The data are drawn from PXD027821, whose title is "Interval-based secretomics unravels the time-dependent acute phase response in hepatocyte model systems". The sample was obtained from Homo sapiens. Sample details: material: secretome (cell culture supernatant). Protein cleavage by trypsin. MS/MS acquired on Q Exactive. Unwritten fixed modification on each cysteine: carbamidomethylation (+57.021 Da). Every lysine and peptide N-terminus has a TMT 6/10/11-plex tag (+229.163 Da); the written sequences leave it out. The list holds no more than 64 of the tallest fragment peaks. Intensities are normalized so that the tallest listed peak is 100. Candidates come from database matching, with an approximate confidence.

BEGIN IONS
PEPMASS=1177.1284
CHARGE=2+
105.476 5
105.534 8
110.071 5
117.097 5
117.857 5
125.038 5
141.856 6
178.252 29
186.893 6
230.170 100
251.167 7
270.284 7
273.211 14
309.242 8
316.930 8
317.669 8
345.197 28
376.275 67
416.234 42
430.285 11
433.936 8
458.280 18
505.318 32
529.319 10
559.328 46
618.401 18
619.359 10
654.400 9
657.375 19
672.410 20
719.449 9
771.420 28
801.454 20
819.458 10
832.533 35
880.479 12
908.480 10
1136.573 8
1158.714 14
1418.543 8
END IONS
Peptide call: ADLQNHLDTAQNALQDK
Probability: 0.98
Could also be: n/a
Elemental formula: C94[13C]8H167N27[15N]2O34
Precursor error: -0.7 ppm
Share of listed intensity explained: 45%
Bond coverage: 8 of 16
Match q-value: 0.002
Protein: Early endosome antigen 1 (EEA1, Q15075)
Residues: 663-679
Measured neutral mass: 2352.242 Da
Identified fragments: Imm-H 110.071 | cleaved tag 230.170 | a1 273.211 | y1 376.275 | b2 416.234 | b3 529.319 | y3 619.359 | b4 657.375 | b5 771.420 | a6 880.479 | b6 908.480 | b8 1136.573